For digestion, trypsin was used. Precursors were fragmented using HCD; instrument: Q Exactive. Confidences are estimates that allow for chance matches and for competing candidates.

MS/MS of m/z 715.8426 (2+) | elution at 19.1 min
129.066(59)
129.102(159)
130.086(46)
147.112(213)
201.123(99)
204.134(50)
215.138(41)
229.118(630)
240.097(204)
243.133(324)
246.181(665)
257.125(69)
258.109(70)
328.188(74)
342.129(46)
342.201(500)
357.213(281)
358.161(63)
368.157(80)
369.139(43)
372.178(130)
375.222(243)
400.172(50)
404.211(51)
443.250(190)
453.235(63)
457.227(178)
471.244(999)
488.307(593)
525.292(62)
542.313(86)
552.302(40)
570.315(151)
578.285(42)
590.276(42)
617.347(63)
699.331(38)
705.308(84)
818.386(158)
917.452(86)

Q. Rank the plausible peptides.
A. EQQQVLDDAAEGK
How sure: secure, 99%
Could also be: nothing close

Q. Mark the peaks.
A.
| m/z | ion |
|---|---|
| 147.11 | y1 |
| 204.13 | y2 |
| 404.21 | y4 |
| 590.28 | y6 |
| 705.31 | y7 |
| 818.39 | y8 |
| 917.45 | y9 |
| 258.11 | b2 |
| 129.10 | y1-H2O |
| 130.09 | y1-NH3 |
| 578.29 | y11-H2O++ |
| 240.10 | b2-H2O |
| 368.16 | b3-H2O |
| 369.14 | b3-NH3 |

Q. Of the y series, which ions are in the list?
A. y1, y2, y4, y6, y7, y8 and y9.

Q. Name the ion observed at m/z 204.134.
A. m/z 204.134 corresponds to y2, i.e. the last 2 residues (GK), charge 1+.

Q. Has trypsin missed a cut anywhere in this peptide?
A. It has none.